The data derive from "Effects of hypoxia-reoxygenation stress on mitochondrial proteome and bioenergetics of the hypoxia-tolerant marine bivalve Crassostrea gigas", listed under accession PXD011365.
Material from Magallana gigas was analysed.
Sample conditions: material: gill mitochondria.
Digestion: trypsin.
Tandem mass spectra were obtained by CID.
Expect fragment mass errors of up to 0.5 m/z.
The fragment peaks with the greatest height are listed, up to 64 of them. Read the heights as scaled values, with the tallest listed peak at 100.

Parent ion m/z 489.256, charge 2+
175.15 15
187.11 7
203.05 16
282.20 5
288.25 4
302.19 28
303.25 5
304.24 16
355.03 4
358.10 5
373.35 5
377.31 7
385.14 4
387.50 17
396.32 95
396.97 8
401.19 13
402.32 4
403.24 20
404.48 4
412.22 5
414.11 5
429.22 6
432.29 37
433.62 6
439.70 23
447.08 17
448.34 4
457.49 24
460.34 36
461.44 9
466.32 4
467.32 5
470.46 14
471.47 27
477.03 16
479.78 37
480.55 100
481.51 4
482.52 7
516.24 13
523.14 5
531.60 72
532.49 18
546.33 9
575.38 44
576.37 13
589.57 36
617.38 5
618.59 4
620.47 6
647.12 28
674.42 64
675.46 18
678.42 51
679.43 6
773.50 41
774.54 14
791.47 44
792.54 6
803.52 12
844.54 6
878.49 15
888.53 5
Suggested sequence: VSLM(+15.99)VQER, probability 0.99
Mods: oxidation on M4
Formula: C40H72N12O14S
Calculated mass: 976.5012 Da
Explained intensity: 44%
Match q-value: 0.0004
Fragment ions:
175.15 15 y1
187.11 7 b2
203.05 16 none
282.20 5 b3-H2O
288.25 4 none
302.19 28 none
303.25 5 none
304.24 16 y2
355.03 4 none
358.10 5 none
373.35 5 none
377.31 7 none
385.14 4 none
387.50 17 none
396.32 95 y6^2+
396.97 8 none
401.19 13 none
402.32 4 none
403.24 20 none
404.48 4 none
412.22 5 none
414.11 5 none
429.22 6 b4-H2O
432.29 37 y3
433.62 6 none
439.70 23 y7^2+
447.08 17 none
448.34 4 none
457.49 24 none
460.34 36 none
461.44 9 none
466.32 4 none
467.32 5 none
470.46 14 none
471.47 27 none
477.03 16 none
479.78 37 none
480.55 100 precursor-H2O^2+
481.51 4 none
482.52 7 none
516.24 13 none
523.14 5 none
531.60 72 none
532.49 18 none
546.33 9 b5
575.38 44 none
576.37 13 none
589.57 36 none
617.38 5 none
618.59 4 none
620.47 6 none
647.12 28 none
674.42 64 b6
675.46 18 b6 M+1
678.42 51 y5
679.43 6 y5 M+1
773.50 41 none
774.54 14 none
791.47 44 y6
792.54 6 y6 M+1
803.52 12 b7
844.54 6 none
878.49 15 y7
888.53 5 none